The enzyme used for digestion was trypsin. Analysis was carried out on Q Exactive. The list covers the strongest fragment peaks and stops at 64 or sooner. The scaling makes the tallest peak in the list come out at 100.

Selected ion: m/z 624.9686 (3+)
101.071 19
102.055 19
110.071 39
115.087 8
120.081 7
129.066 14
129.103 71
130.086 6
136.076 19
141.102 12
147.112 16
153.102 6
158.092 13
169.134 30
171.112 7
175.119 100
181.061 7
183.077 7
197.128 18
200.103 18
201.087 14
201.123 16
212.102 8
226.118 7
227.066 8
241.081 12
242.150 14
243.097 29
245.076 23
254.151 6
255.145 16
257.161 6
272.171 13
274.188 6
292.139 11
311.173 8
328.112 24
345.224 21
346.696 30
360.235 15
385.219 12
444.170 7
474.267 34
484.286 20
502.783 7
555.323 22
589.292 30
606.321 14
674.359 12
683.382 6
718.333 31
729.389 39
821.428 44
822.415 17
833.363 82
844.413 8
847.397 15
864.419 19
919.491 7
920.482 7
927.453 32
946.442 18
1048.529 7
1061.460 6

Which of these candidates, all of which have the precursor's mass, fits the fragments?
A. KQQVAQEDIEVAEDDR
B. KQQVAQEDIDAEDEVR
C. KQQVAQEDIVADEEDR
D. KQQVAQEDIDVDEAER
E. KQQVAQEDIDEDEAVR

E. b and y ions matched in the spectrum: 10 for A, 12 for B, 10 for C, 11 for D and 15 for E.

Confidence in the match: 0.99
Peak annotations:
- y1, 175.119
- y2, 274.188
- y3, 345.224
- y4, 474.267
- y5, 589.292
- y6, 718.333
- y7, 833.363
- y8, 946.442
- y9, 1061.460
- b2, 257.161
- b3, 385.219
- b4, 484.286
- b5, 555.323
- b6, 683.382
- b8, 927.453
- y1-NH3, 158.092
- b2-H2O^2, 120.081
- int(AQED), 444.170
- imm(Q), 101.071
- imm(E), 102.055